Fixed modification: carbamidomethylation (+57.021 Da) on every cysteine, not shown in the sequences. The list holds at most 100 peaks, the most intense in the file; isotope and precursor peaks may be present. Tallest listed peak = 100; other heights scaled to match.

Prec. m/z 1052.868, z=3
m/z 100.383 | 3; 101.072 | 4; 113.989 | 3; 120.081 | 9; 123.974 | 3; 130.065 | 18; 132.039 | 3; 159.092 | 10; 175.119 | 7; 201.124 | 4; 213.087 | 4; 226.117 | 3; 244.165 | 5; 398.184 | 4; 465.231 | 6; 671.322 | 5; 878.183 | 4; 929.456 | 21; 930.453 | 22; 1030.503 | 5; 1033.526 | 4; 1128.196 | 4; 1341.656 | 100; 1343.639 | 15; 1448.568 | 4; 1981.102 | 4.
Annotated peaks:
175.119 → y1 +R
929.456 → y8
465.231 → y8^2
1030.503 → y9 +T
1341.656 → y12 +PDV
671.322 → y12^2
201.124 → b2 +LS
213.087 → PD internal
226.117 → PQ internal
120.081 → imm(F)
159.092 → imm(W)
930.453 → y8+i
Proposed sequence: LSFWVTSNPAAQWTLLPDVTPQQICAGR 0.60 or other 0.40

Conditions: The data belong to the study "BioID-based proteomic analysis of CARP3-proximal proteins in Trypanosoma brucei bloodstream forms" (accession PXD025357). Sample origin: Trypanosoma brucei. Sample conditions: material: cells; time: bloodstream form. Protein cleavage by trypsin. Mass spectrometer: Q Exactive. Multiply charged fragments may be listed at their singly charged m/z, since the data were charge-deconvoluted.